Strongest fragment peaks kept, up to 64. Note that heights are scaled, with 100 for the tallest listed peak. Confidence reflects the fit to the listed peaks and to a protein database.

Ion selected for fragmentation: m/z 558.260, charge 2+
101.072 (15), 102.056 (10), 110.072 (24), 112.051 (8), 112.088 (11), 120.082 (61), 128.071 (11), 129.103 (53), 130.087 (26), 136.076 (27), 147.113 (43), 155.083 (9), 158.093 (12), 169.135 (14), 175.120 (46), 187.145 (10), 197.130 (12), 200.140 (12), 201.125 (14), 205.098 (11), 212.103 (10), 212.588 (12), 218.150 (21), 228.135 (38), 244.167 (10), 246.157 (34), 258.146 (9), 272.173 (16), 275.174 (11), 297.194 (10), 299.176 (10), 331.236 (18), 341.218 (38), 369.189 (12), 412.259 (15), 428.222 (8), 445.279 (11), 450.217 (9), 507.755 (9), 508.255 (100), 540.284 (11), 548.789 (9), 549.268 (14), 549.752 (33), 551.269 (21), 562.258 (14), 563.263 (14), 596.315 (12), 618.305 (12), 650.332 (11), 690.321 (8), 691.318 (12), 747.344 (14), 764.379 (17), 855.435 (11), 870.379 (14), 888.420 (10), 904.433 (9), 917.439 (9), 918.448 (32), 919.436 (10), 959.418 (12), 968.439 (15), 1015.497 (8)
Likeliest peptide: FGM(ox)NVTSSEK
Estimated confidence: 99%
Not ruled out: n/a
Modifications: oxidation on M3
Molecular formula: C46H74N12O18S
Intensity explained: 28%
From protein: Phosphatidylinositol-3,5-bisphosphate 3-phosphatase MTMR14 (MTMR14, Q8NCE2)
Residues: 223-232
Taxon: Homo sapiens
Stretches of unproven order: S7-E9
Peak identities:
101.072 15 n/a
102.056 10 imm(E)
110.072 24 n/a
112.051 8 n/a
112.088 11 n/a
120.082 61 imm(F)
128.071 11 n/a
129.103 53 y1-H2O
130.087 26 y1-NH3
136.076 27 n/a
147.113 43 y1
155.083 9 n/a
158.093 12 n/a
169.135 14 n/a
175.120 46 n/a
187.145 10 n/a
197.130 12 n/a
200.140 12 n/a
201.125 14 n/a
205.098 11 b2
212.103 10 n/a
212.588 12 n/a
218.150 21 n/a
228.135 38 n/a
244.167 10 n/a
246.157 34 n/a
258.146 9 y2-H2O
272.173 16 n/a
275.174 11 n/a
297.194 10 n/a
299.176 10 n/a
331.236 18 n/a
341.218 38 n/a
369.189 12 n/a
412.259 15 n/a
428.222 8 n/a
445.279 11 n/a
450.217 9 y4
507.755 9 n/a
508.255 100 n/a
540.284 11 n/a
548.789 9 n/a
549.268 14 n/a
549.752 33 precursor-NH3++
551.269 21 y5
562.258 14 n/a
563.263 14 n/a
596.315 12 n/a
618.305 12 n/a
650.332 11 y6
690.321 8 n/a
691.318 12 n/a
747.344 14 y7-NH3
764.379 17 y7
855.435 11 n/a
870.379 14 n/a
888.420 10 n/a
904.433 9 n/a
917.439 9 n/a
918.448 32 n/a
919.436 10 n/a
959.418 12 n/a
968.439 15 y9
1015.497 8 n/a

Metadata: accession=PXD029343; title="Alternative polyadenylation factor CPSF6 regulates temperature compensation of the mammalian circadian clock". The sample comes from Homo sapiens. The study asks how knockdown of the polyadenylation factor CPSF6 alters temperature compensation of the circadian clock in human U-2 OS cells. Control (non-silencing shRNA) and CPSF6 knockdown cells were grown at 32, 37 and 39 °C in four replicates each. Proteomes were compared alongside 3′-end RNA-seq. The sample: strain: U-2 OS; material: cells. The proteins underwent trypsin digestion. Acquisition details: instrument Q Exactive HF, fragmentation HCD.